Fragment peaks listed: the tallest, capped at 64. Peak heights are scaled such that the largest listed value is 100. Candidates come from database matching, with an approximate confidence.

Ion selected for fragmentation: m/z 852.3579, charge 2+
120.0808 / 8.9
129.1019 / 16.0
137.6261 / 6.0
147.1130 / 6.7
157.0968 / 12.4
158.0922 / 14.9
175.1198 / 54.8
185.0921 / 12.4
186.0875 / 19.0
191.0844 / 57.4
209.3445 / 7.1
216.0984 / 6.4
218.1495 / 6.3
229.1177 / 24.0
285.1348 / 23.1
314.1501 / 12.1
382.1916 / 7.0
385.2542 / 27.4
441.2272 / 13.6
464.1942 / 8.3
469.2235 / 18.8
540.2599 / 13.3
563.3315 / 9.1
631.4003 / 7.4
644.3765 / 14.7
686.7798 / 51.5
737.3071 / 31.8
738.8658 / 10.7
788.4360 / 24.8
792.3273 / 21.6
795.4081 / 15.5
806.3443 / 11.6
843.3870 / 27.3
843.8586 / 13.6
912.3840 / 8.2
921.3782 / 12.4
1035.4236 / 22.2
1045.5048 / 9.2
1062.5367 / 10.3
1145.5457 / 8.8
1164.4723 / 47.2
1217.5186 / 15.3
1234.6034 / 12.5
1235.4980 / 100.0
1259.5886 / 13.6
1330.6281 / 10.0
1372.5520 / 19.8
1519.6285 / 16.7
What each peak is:
1235.4980 y10
175.1198 y1
686.7798 y11^2
1164.4723 y9
285.1348 internal-FH
1035.4236 y8
792.3273 y6
1372.5520 y11
469.2235 b4
1519.6285 y12
158.0922 y1-NH3
441.2272 a4
843.8586 prec-NH3^2
540.2599 b5
185.0921 b2
157.0968 a2
921.3782 y7
314.1501 b3-H2O
120.0808 imm(F)
464.1942 y3
912.3840 b8
382.1916 internal-PFH
Best match: SPFHAENEAQEC[+57.0215]ER
Conf.: confident
Chemical formula: C69H102N22O27S | Calculated mass: 1702.7005 Da | Explained intensity: 56% | Species: Streptomyces rimosus | Residues the ladder does not order: S1-P2, A9-E11, C12-E13

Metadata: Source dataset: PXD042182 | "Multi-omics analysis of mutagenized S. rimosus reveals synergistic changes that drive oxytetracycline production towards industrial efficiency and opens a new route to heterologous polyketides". Origin (species): Streptomyces rimosus subsp. rimosus. The sample: material: cells. The sample was digested using trypsin. Tandem mass spectra were obtained on Q Exactive HF. Peaks come from MaxQuant's processed lists, in which most multiply charged fragments are given as 1+.